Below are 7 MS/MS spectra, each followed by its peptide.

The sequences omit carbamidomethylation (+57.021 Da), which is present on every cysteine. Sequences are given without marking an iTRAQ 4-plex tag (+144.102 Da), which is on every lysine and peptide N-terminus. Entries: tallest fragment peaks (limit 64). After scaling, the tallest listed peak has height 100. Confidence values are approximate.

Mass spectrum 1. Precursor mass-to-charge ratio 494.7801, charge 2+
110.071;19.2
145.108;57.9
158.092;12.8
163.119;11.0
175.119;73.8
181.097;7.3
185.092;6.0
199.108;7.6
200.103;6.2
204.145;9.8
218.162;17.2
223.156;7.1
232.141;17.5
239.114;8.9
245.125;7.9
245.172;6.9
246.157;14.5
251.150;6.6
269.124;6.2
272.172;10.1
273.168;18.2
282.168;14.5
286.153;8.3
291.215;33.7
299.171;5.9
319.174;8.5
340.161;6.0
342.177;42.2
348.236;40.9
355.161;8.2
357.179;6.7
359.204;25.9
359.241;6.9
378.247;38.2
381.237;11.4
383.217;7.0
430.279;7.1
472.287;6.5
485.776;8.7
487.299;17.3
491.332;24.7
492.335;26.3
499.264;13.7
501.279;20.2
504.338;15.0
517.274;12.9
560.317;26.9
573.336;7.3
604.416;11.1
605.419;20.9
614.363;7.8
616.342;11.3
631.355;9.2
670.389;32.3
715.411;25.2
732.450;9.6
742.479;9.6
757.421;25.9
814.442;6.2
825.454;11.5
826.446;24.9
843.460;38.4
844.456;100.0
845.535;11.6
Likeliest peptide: SSPTIPSR, firm, 99%
Formula: C39[13C]3H73N12[15N]O14; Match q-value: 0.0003; From protein: Cytochrome b-c1 complex subunit 9 (Uqcr10, Q8R1I1)
Peaks accounted for: 145.108 intact tag, 158.092 y1-NH3, 175.119 y1, 204.145 a1, 232.141 b1, 245.125 y2-NH3, 319.174 b2, 342.177 y3-NH3, 359.204 y3, 472.287 y4, 485.776 prec-H2O(2+), 499.264 b4-H2O, 517.274 b4, 573.336 y5, 670.389 y6, 757.421 y7, 814.442 b7

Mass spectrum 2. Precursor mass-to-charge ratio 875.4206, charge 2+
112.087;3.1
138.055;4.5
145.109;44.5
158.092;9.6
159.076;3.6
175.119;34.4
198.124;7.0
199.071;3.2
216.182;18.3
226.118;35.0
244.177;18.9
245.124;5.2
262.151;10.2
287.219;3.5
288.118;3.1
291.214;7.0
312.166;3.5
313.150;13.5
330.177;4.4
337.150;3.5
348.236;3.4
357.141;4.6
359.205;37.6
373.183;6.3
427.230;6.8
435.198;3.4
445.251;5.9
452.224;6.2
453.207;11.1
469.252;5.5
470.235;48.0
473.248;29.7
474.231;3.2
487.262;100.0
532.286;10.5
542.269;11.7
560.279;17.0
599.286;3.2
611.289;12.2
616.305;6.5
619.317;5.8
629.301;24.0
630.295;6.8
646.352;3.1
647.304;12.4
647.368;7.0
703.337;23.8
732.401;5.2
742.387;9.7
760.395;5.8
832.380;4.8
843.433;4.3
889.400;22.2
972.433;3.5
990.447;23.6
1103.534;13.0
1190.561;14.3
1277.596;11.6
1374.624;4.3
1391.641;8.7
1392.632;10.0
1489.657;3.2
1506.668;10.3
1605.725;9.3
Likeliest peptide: VDNSSLTGESEPQSR, firm, 99%
Formula: C67[13C]3H116N21[15N]O30; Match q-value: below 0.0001; From protein: Sodium/potassium-transporting ATPase subunit alpha-4 (Atp1a4, Q9WV27)
Peaks accounted for: 112.087 imm(R-NH3), 145.109 intact tag, 158.092 y1-NH3, 159.076 TG internal, 175.119 y1, 198.124 PQ-CO internal, 216.182 a1, 226.118 PQ internal, 244.177 b1, 245.124 y2-NH3, 262.151 y2, 288.118 TGE internal, 313.150 PQS internal, 359.205 b2, 373.183 y3-NH3, 445.251 a3, 469.252 y4-H2O, 470.235 y4-NH3, 473.248 b3, 487.262 y4, 532.286 a4, 542.269 b4-H2O, 560.279 b4, 616.305 y5, 629.301 b5-H2O, 703.337 y6, 732.401 a6, 742.387 b6-H2O, 760.395 b6, 832.380 y7, 843.433 b7-H2O, 889.400 y8, 972.433 y9-H2O, 990.447 y9, 1103.534 y10, 1190.561 y11, 1277.596 y12, 1374.624 y13-NH3, 1391.641 y13, 1506.668 y14

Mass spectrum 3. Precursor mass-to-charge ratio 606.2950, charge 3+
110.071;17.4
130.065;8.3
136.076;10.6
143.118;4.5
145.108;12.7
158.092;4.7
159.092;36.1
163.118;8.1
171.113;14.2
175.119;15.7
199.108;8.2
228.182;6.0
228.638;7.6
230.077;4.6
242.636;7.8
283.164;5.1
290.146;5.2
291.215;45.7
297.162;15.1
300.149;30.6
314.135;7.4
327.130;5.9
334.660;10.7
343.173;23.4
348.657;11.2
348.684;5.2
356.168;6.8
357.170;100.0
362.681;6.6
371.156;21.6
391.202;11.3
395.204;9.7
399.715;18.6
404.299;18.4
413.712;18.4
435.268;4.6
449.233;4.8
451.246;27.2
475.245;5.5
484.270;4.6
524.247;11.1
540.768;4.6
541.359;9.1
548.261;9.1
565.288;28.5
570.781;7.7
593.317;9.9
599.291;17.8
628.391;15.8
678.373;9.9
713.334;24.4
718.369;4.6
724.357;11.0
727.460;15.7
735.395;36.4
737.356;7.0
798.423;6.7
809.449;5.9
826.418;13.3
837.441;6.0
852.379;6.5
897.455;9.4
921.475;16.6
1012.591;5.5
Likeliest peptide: RYEMLQDNVEGYR, good, 90%
Formula: C75[13C]3H121N22[15N]O25S; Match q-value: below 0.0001; From protein: Nucleoprotein TPR (Tpr, F6ZDS4)
Peaks accounted for: 136.076 imm(Y), 145.108 intact tag, 158.092 y1-NH3, 175.119 y1, 297.162 b3(2+), 362.681 b4(2+), 395.204 y3, 524.247 y4, 540.768 b7(2+), 593.317 b3, 724.357 b4, 737.356 y6, 809.449 a5, 837.441 b5, 852.379 y7

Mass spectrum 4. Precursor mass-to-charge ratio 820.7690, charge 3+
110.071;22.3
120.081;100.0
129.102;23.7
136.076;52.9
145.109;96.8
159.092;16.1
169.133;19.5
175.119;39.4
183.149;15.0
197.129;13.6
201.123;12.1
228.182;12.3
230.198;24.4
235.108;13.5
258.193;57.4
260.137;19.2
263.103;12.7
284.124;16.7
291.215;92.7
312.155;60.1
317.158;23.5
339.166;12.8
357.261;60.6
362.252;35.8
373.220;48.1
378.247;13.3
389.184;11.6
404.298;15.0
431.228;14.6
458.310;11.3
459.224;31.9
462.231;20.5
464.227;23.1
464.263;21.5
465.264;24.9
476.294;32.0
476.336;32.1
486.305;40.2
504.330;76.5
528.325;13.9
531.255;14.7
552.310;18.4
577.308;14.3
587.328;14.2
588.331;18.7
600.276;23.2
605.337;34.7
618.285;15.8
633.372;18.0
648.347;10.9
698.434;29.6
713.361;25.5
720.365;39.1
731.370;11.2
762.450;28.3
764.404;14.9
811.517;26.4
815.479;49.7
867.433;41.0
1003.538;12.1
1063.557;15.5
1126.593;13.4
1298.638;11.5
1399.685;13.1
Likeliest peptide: LAQALGLPYSEVIEASPDGTER, good, 90%
Formula: C105[13C]3H174N27[15N]O37; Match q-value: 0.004; From protein: Probable leucine--tRNA ligase, mitochondrial (Lars2, Q8VDC0)
Peaks accounted for: 136.076 imm(Y), 145.109 intact tag, 175.119 y1, 230.198 a1, 258.193 b1, 462.231 y4, 528.325 b4, 698.434 b6, 811.517 b7

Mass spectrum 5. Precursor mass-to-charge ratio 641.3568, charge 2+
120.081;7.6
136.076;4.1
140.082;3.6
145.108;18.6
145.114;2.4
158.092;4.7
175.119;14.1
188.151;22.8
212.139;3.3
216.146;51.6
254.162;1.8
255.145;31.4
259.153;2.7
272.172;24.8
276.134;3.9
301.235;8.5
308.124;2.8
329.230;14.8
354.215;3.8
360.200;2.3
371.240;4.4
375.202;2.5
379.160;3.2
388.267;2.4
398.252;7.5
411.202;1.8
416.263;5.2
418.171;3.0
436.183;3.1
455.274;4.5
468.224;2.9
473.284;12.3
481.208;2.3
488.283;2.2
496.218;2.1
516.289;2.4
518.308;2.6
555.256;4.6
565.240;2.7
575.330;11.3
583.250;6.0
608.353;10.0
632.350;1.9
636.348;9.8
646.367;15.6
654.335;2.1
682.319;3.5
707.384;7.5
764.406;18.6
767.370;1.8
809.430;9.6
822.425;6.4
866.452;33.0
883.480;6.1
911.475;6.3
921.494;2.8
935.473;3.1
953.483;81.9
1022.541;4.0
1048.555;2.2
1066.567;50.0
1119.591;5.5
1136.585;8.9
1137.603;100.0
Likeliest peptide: AISGYAGFVPR, firm, 99%
Formula: C57[13C]3H92N15[15N]O15; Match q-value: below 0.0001; From protein: Ciliary microtubule inner protein 2A (Cimip2a, Q9D4K5)
Peaks accounted for: 120.081 imm(F), 136.076 imm(Y), 145.108 intact tag, 158.092 y1-NH3, 175.119 y1, 188.151 a1, 216.146 b1, 254.162 y2-H2O, 255.145 y2-NH3, 272.172 y2, 276.134 AGF internal, 301.235 a2, 308.124 SGY internal, 329.230 b2, 354.215 y3-NH3, 371.240 y3, 375.202 AGFV internal, 379.160 SGYA internal, 388.267 a3, 398.252 b3-H2O, 416.263 b3, 455.274 b4-H2O, 473.284 b4, 518.308 y4, 575.330 y5, 608.353 a5, 632.350 prec-H2O(2+), 636.348 b5, 646.367 y6, 707.384 b6, 764.406 b7, 809.430 y7, 866.452 y8, 883.480 a8, 911.475 b8, 935.473 y9-H2O, 953.483 y9, 1048.555 y10-H2O, 1066.567 y10

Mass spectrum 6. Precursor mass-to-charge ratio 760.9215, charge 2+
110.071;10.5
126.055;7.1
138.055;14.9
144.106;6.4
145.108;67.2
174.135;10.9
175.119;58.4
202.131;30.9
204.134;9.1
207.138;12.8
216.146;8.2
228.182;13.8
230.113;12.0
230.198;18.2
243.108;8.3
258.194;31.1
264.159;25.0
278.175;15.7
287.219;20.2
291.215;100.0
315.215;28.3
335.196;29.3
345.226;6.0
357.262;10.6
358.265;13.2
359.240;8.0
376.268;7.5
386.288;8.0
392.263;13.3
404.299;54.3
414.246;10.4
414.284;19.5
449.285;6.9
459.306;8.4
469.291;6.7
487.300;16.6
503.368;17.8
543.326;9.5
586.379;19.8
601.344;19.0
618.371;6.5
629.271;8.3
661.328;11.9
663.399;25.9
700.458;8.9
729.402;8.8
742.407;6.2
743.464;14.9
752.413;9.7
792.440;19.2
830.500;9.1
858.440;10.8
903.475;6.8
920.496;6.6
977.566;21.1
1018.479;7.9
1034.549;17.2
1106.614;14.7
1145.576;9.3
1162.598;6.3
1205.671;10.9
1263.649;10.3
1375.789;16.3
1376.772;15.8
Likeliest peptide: LTQNQECVLK, firm, 99%
Formula: C59[13C]6H113N17[15N]2O20S; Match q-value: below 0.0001; From protein: Coiled-coil domain-containing protein 136 (Ccdc136, Q3TVA9)
Peaks accounted for: 145.108 intact tag, 230.198 a1, 258.194 b1, 291.215 y1, 359.240 b2, 386.288 y2-H2O, 404.299 y2, 459.306 a3, 469.291 b3-H2O, 487.300 b3, 503.368 y3, 601.344 b4, 663.399 y4, 729.402 b5, 752.413 prec-NH3(2+), 792.440 y5, 858.440 b6, 903.475 y6-NH3, 920.496 y6, 1018.479 b7, 1034.549 y7, 1145.576 y8-NH3, 1162.598 y8, 1263.649 y9

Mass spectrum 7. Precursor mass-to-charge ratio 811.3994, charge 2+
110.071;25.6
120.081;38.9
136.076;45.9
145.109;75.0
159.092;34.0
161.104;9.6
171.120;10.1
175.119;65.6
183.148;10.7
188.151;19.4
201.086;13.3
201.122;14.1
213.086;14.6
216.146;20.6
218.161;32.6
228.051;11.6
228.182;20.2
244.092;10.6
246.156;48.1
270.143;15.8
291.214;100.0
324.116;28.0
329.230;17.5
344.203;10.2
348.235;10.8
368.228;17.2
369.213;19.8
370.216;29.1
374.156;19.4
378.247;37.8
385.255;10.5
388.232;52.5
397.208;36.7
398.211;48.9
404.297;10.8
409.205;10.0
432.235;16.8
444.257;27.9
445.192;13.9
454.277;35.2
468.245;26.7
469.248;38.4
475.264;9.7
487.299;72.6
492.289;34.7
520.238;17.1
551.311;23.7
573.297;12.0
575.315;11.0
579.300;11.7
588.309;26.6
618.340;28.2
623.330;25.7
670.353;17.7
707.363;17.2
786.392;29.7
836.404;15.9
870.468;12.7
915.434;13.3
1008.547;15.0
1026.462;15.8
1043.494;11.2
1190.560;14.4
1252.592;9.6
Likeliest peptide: TWFQEYMNSK, firm, 99%
Formula: C69[13C]6H108N16[15N]2O20S; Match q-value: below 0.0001; From protein: Nuclear pore complex protein Nup93 (Nup93, Q8BJ71)
Peaks accounted for: 120.081 imm(F), 136.076 imm(Y), 145.109 intact tag, 159.092 imm(W), 218.161 a1, 246.156 b1, 291.214 y1, 378.247 y2, 432.235 b2, 475.264 y3-NH3, 492.289 y3, 551.311 a3, 579.300 b3, 623.330 y4, 707.363 b4, 786.392 y5, 836.404 b5, 915.434 y6, 1026.462 y7-NH3, 1043.494 y7, 1190.560 y8

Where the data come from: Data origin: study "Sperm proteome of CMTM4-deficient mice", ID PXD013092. The sample comes from Mus musculus. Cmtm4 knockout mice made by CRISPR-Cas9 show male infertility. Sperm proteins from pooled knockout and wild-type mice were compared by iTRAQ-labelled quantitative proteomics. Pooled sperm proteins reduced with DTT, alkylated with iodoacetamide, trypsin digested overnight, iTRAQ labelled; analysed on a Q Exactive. Recorded for this sample: material: sperm; itraq mix: Cmtm4 knockout and wild type. Proteolytic enzyme: trypsin. Instrument used: Q Exactive.